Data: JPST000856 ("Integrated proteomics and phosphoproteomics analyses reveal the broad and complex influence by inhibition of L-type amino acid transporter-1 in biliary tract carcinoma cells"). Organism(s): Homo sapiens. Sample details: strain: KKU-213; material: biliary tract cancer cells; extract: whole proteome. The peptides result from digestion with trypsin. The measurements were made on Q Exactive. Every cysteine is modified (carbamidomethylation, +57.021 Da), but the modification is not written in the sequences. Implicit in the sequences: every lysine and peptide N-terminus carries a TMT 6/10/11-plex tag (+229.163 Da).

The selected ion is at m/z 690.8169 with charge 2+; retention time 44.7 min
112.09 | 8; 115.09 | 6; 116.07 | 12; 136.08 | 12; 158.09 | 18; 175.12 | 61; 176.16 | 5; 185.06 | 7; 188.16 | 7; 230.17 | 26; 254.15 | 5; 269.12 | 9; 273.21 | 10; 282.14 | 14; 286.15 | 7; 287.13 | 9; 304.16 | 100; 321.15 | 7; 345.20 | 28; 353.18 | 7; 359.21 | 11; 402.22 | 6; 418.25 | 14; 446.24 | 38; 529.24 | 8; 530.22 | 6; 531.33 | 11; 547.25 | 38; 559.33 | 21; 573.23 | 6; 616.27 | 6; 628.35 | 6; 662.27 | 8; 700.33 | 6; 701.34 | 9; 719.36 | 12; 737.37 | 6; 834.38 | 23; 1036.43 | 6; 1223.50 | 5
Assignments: 175.12 = y1 +R, 304.16 = y2 +E, 547.25 = y4 +QD, 662.27 = y5 +N[Deamidated], 1036.43 = y8 +TIC, 345.20 = b1 +D, 446.24 = b2 +T, 559.33 = b3 +I, 719.36 = b4 +C, 834.38 = b5 +N[Deamidated], 158.09 = y1-17, 286.15 = y2-18, 287.13 = y2-17, 529.24 = y4-18, 530.22 = y4-17, 418.25 = a2, 531.33 = a3, 112.09 = imm. R-17, 230.17 = tag ion
Leading candidate: DTICN[Deamidated]QDER (prob. 0.99)
Molecular formula: C51[13C]4H90N15[15N]O23S; Calculated mass: 1379.6190 Da; Precursor error: +0.2 ppm; Matched intensity: 73%; Cleavages seen: 7 of 8; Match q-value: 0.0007; Protein: Coronin-1C (CORO1C, Q9ULV4); Neutral mass: 1379.619 Da